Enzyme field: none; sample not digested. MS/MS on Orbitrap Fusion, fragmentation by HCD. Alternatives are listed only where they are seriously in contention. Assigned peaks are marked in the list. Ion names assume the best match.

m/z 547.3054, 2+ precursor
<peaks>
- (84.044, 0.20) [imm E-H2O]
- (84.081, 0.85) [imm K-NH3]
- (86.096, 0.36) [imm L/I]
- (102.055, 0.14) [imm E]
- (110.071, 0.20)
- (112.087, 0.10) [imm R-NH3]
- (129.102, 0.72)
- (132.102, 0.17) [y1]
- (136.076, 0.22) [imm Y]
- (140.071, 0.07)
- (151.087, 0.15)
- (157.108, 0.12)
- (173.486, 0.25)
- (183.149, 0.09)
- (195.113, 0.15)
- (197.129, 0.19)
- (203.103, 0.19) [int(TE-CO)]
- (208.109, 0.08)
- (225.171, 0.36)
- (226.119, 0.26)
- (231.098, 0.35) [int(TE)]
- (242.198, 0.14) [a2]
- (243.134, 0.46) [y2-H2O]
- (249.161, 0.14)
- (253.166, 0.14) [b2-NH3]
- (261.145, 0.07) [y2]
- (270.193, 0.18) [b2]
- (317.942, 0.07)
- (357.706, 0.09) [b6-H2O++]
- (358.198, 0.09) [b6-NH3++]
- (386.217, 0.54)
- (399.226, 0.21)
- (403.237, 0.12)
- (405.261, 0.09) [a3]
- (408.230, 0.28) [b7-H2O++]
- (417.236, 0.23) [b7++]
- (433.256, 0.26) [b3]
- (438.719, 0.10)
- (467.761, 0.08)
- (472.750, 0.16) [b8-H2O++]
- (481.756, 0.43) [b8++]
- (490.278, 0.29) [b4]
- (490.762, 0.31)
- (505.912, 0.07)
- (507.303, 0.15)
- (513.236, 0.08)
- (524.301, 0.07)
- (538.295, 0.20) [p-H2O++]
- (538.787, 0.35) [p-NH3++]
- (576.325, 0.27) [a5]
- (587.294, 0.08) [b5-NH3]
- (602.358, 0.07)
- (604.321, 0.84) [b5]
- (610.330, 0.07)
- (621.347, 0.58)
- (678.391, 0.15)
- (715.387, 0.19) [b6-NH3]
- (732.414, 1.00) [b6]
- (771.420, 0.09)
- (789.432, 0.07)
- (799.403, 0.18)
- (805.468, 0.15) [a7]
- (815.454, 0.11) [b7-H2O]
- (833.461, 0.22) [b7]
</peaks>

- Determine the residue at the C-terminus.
  Leucine or isoleucine (L/I)

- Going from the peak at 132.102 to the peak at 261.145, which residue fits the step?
  A residue mass of 129.043, that of glutamate (E), matches the observed gap of 129.043.

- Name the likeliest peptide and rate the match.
  RIYGNKTEL [firm]

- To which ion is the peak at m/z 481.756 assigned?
  The signal at m/z 481.756 is annotated b8++: the first 8 residues (RIYGNKTE), charge 2+.

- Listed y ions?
  y1 and y2.